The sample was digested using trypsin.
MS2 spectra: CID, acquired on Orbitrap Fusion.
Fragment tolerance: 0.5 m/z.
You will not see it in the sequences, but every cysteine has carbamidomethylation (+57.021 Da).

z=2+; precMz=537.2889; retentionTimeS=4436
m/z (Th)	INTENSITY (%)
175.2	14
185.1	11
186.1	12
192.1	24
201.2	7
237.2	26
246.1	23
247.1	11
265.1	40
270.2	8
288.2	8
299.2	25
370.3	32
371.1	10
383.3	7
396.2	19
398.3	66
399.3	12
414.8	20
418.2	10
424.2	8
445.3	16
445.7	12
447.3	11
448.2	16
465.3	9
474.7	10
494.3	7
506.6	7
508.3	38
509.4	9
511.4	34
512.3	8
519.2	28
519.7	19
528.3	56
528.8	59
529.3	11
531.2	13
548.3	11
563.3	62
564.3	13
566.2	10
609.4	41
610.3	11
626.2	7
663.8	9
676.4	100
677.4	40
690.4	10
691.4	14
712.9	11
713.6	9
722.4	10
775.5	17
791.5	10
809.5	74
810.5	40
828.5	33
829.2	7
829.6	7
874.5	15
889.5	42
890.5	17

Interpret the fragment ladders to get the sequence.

Precursor m/z = 537.2889, charge = 2+, neutral mass = 1072.563 Da.

y ladder, starting at 19.018 for water plus a proton, read from the C-terminus:
y1 175.2: +156.2 = R
y2 288.2: +113.0 = L/I
y3 448.2: +160.0 = C(+57.02)
y4 563.3: +115.1 = D
y5 676.4: +113.1 = L/I
y6 775.5: +99.1 = V
y7 889.5: +114.0 = N
Delta (MH+ - last y): 184.1 = a gap that could be A + L/I, or P + S

For the b series, read from the N-terminus and start from a proton (1.007):
b2 185.1: +184.1 = a gap that could be A + L/I, or P + S
b3 299.2: +114.1 = N
b4 398.3: +99.1 = V
b5 511.4: +113.1 = L/I

The steps fix [184.1]NVLDCLR, where a mass stands for residues that they leave open. I and L are not distinguished.

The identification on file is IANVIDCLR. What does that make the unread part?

The gap of 184.1 is IA, calculated 184.121.
Calculated mass 1072.570 Da; observed 1072.563 Da.

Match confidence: almost certain
Peak assignments:
ion	m/z
y5	676.4
b4	398.3
y4	563.3
p-H2O 2+	528.3
y7	889.5
b6-NH3	609.4
y5 13C	677.4
b5	511.4
b3	299.2
y6	775.5
y7 13C	890.5
y3	448.2
y7 2+	445.3
y1	175.2
y4 13C	564.3
b4 13C	399.3
b2	185.1
b6-NH3 13C	610.3
y2	288.2
y2-H2O	270.2
b5 13C	512.3
b5-NH3	494.3